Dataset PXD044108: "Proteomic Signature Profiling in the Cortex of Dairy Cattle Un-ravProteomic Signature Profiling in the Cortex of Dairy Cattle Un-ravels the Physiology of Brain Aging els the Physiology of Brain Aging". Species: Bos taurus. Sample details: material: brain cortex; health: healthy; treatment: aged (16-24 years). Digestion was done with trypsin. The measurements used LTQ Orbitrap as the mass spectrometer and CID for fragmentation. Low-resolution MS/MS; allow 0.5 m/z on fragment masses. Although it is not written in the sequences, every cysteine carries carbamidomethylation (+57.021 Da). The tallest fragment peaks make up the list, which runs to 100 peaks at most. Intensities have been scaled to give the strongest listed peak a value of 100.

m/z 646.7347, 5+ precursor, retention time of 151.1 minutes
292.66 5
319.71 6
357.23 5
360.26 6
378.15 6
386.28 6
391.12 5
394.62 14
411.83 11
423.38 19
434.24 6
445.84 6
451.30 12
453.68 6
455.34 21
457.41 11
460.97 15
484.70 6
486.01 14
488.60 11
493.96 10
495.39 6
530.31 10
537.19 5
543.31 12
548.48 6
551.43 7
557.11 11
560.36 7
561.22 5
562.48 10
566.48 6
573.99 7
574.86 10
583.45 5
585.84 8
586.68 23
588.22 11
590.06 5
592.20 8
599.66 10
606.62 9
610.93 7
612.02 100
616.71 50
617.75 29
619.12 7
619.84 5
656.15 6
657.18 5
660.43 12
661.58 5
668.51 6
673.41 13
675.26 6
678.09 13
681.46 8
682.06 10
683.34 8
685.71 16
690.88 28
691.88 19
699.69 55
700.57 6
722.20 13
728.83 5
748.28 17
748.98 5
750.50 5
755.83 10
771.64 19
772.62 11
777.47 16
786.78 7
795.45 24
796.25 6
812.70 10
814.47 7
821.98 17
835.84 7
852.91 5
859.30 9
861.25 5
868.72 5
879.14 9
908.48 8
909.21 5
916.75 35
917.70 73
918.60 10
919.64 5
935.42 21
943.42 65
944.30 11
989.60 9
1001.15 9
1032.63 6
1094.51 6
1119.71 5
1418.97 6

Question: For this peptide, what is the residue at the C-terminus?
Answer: Lysine, written K.

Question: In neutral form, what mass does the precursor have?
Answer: 3228.637 Da [(m/z − 1.00728) × 5].

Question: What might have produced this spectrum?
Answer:
- KIKVDEFVTHSLPFDQINEAFDLMHAGK 0.99

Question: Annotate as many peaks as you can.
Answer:
ion	m/z
b6 2+	357.23
b4-H2O	451.30
y5	543.31
b10 2+	599.66
y16 3+	612.02
y11 2+	616.71
y12 2+	673.41
b12 2+	699.69
b20 3+ or y7	771.64
b15 2+	879.14
y16 2+	916.75
b16 2+	943.42
y9	989.60

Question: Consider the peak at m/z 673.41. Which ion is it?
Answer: The ion observed at m/z 673.41 is y12 2+. It represents the last 12 residues (INEAFDLMHAGK), charge 2+.

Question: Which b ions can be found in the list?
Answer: b6, b10, b12, b15 and b16.